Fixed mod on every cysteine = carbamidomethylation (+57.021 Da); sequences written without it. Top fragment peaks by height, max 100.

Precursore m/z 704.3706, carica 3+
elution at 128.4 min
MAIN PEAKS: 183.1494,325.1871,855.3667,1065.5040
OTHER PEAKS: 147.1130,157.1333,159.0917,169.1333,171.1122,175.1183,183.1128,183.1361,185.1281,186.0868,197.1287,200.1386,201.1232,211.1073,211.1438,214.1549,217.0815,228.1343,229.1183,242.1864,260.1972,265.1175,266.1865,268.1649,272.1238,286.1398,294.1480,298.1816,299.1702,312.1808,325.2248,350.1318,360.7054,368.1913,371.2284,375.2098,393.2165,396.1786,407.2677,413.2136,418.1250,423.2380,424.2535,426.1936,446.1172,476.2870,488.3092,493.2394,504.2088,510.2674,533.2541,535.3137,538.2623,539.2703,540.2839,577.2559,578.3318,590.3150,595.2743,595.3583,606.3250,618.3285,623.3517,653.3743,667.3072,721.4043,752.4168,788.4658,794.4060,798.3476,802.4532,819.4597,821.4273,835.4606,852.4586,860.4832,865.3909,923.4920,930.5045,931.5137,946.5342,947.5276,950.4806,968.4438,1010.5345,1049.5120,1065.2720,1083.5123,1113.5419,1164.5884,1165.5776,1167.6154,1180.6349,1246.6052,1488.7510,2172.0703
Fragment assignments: 175.1183 y(1), 423.2380 y(3), 538.2623 y(4), 667.3072 y(5), 798.3476 y(6), 855.3667 y(7), 968.4438 y(8), 1065.5040 y(9), 533.2541 y(9)²⁺, 1164.5884 y(10), 1488.7510 y(13), 228.1343 b(2), 299.1702 b(3), 413.2136 b(4), 510.2674 b(5), 623.3517 b(6), 819.4597 b(8), 947.5276 b(9), 211.1073 b(2)-NH3, 493.2394 b(5)-NH3, 606.3250 b(6)-NH3, 802.4532 b(8)-NH3, 930.5045 b(9)-NH3, 200.1386 a(2), 595.3583 a(6), 169.1333 internal PV-CO, 171.1122 internal IG, 183.1494 internal PI-CO, 186.0868 internal NA, 197.1287 internal PV, 211.1438 internal PI, 217.0815 internal DT, 268.1649 internal PIG, 325.1871 internal NPI, 407.2677 internal PIPV, 424.2535 internal PVQV, 931.5137 b(9)-NH3 M+1
Plausible peptides:
1. LNANPIPVQVPIGMEDTFR, 0.99
Precursor error: +0.9 ppm
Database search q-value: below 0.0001
Taxon: Bdellovibrio bacteriovorus
Stretches of unproven order: L1-N2, P7-V8, T17-F18

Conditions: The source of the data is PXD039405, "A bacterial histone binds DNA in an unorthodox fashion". Sample conditions: organism: Bdellovibrio bacteriovorus; material: cells; extract: whole cell extract; method: Q Exactive, HCD, 120 min gradient. Digestion protease: trypsin. The method of fragmentation was HCD.